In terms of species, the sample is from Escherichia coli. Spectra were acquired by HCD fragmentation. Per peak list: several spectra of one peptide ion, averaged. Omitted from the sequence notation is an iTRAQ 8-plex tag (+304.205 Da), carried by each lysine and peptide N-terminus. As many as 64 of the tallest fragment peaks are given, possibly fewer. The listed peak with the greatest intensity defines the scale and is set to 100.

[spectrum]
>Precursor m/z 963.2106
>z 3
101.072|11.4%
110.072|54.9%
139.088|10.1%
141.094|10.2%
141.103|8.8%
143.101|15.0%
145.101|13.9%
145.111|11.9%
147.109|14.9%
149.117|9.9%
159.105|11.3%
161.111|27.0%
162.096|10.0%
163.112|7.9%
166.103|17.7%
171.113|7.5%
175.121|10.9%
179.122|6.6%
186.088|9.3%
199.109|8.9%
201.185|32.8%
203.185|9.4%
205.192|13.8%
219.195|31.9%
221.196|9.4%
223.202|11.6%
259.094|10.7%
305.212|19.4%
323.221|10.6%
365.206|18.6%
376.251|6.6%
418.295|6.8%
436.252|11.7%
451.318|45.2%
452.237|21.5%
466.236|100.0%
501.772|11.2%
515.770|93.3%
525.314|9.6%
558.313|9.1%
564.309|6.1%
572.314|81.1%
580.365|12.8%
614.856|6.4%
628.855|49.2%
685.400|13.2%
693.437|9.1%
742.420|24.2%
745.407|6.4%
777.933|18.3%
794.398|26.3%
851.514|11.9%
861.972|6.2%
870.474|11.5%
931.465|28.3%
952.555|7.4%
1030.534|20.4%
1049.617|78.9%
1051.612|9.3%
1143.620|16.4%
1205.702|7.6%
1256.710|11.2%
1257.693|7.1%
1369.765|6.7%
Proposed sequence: MQTEHVILLNAQGVPTGTLEK
Reliability: near certain
Modifications: only the fixed ones
Monoisotopic mass: 2886.6098 Da
Intensity explained: 67%
Cleavages seen: 18 of 20
Protein match: Isopentenyl-diphosphate Delta-isomerase (idi, Q46822)
Residues: 1-21
Organism: Escherichia coli
Annotation: 101.072 [immonium Q]; 110.072 [immonium H]; 171.113 [int. PT-CO]; 186.088 [int. NA]; 199.109 [int. PT]; 305.212 [cleaved tag]; 436.252 [b1]; 451.318 [y1]; 466.236 [b5²⁺]; 515.770 [b6²⁺]; 525.314 [y7²⁺]; 564.309 [b2]; 572.314 [b7²⁺]; 580.365 [y2]; 628.855 [b8²⁺]; 685.400 [b9²⁺]; 693.437 [y3]; 742.420 [b10²⁺]; 777.933 [b11²⁺]; 794.398 [b4]; 851.514 [y5]; 861.972 [b13-NH3²⁺]; 870.474 [b13²⁺]; 931.465 [b5]; 952.555 [y6]; 1030.534 [b6]; 1049.617 [y7]; 1143.620 [b7]; 1205.702 [y9]; 1256.710 [b8]; 1257.693 [b8 isotope]; 1369.765 [b9]